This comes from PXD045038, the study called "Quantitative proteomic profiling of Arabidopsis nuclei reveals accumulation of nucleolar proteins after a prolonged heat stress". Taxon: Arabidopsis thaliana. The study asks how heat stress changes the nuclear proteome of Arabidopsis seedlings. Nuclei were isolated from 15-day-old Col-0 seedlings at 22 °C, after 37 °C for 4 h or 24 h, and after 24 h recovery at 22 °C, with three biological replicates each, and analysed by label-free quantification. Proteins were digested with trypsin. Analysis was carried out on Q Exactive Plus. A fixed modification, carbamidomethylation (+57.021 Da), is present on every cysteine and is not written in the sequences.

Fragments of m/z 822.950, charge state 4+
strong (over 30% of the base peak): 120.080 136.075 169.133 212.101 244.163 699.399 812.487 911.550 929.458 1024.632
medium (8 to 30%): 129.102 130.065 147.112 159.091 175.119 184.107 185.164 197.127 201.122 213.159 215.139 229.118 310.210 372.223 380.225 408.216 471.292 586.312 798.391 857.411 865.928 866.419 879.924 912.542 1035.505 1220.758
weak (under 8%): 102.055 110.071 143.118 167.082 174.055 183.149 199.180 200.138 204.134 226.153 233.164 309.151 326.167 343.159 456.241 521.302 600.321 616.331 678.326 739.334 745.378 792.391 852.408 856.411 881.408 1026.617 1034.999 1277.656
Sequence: LRENDLDVHALFN[Deamidated]GYVPNPVLVIIDVQPK
Confidence in the match: favoured
Could also be: LREN[Deamidated]DLDVHALFNGYVPNPVLVIIDVQPK - outside chance
Positional isomers that this scan does not fully resolve.
Peak labels (first sequence): [(147.112, "y1"), (244.163, "y2"), (372.223, "y3"), (471.292, "y4"), (586.312, "y5"), (699.399, "y6"), (812.487, "y7"), (911.550, "y8"), (1024.632, "y9"), (1220.758, "y11"), (856.411, "b7"), (798.391, "b14++"), (879.924, "b15++"), (929.458, "b16++"), (1034.999, "b18++"), (129.102, "y1-H2O"), (226.153, "y2-H2O"), (169.133, "internal VP-CO"), (184.107, "internal PN-CO"), (185.164, "internal VL-CO"), (197.127, "internal VP"), (201.122, "internal DL-CO"), (212.101, "internal PN"), (213.159, "internal VL"), (229.118, "internal DL"), (310.210, "internal PVL"), (343.159, "internal NDL"), (456.241, "internal IDVQ"), (521.302, "internal PNPVL"), (102.055, "E immonium"), (110.071, "H immonium"), (120.080, "F immonium"), (136.075, "Y immonium"), (1035.505, "b18++ isotope")]